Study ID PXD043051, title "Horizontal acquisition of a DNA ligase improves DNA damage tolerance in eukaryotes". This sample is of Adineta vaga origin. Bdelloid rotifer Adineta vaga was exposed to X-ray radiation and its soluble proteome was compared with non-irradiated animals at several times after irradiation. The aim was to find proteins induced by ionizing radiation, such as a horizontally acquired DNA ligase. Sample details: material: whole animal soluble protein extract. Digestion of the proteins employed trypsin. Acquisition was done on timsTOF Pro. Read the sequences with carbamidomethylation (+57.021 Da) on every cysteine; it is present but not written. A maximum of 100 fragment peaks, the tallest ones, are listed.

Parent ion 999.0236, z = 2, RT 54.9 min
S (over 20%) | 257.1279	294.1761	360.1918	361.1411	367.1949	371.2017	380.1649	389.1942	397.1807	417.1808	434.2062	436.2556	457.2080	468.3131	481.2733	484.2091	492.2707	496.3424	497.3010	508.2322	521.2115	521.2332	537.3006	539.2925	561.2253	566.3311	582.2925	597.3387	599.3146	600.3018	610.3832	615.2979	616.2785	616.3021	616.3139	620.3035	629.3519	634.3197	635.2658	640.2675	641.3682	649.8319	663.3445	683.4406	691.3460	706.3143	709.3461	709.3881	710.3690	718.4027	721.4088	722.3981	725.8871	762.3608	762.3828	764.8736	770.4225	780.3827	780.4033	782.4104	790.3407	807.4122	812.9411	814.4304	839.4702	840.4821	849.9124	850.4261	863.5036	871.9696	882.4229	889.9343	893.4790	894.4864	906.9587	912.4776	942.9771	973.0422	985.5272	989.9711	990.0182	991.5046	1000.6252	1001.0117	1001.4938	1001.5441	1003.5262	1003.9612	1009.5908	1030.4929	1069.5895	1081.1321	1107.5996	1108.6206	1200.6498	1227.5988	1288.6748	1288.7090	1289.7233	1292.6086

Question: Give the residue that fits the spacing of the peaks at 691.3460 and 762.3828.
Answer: They sit 71.0368 apart, and that matches alanine (A) (residue mass 71.0371).

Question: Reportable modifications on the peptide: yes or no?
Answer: Negative.

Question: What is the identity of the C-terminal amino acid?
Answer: Lysine, symbol K.

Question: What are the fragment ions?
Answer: y2+ = 294.1761, y4+ = 537.3006, y8+ = 893.4790, y10+ = 1107.5996, y14++ = 725.8871, y15++ = 807.4122, y17++ = 906.9587, b6+ = 634.3197, b7+ = 691.3460, b8+ = 762.3828, b10+ = 1003.5262, y12-H2O+ = 1288.6748, b4-NH3+ = 367.1949, b6-H2O+ = 616.3139, b10-H2O+ = 985.5272, a7+ = 663.3445, parent-H2O++ = 990.0182

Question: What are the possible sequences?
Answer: IAAQYSGAQLTVAGEDKFK
Estimated probability: 99%

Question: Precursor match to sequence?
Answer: The m/z calculates to 999.0206, so the error is +3.0 ppm.

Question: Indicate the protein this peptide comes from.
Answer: Elongation factor 1-gamma (KXQ929_LOCUS21860, A0A819GHZ3, Adineta steineri), residues 24 to 42; it is shared, with other genes numbering 6.

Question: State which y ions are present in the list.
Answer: y2, y4, y8, y10, y14, y15 and y17.